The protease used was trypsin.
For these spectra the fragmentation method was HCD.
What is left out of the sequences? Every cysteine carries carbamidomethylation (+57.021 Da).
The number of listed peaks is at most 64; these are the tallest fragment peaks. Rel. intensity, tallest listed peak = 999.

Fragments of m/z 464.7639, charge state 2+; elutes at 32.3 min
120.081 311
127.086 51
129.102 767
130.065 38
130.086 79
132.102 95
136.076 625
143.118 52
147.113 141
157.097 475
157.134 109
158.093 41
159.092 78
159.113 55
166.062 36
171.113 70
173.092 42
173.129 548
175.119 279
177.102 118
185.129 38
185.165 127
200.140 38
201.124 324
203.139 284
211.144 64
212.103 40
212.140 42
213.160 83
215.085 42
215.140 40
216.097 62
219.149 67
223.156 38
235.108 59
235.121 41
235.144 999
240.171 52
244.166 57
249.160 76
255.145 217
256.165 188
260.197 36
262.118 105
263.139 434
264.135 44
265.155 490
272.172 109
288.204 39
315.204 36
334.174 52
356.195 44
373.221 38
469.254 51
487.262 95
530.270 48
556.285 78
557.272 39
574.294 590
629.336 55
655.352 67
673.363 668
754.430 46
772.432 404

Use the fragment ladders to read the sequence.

Neutral precursor mass: 927.513 Da, from m/z 464.7639 at charge 2+.

y ladder, starting at 19.018 for water plus a proton, read from the C-terminus:
y1 175.119: +156.101 = R
y2 272.172: +97.053 = P
y3 373.221: +101.049 = T
y4 487.262: +114.041 = N
y5 574.294: +87.032 = S
y6 673.363: +99.069 = V
y7 772.432: +99.069 = V
From the last y ion to the intact peptide (MH+): 156.09 = tentatively R, or G + V, order unknown

From a start of one proton (1.007), the b ions read from the N-terminal end:
b? 157.097: +156.090 = tentatively R, or G + V, order unknown
b? 256.165: +99.068 = V

That gives [156.090]VVSNTPR; these steps do not settle the rest.

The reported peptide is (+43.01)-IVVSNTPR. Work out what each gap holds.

156.090: (+43.01)-I, 156.090 by calculation
Total: 927.514 Da calculated, 927.513 Da from the precursor.

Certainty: high
What each peak is: 175.12: y1 | 272.17: y2 | 373.22: y3 | 487.26: y4 | 574.29: y5 | 673.36: y6 | 772.43: y7 | 157.10: b1 | 256.17: b2 | 158.09: y1-NH3 | 255.15: y2-NH3 | 356.20: y3-NH3 | 469.25: y4-H2O | 556.29: y5-H2O | 557.27: y5-NH3 | 655.35: y6-H2O | 129.10: a1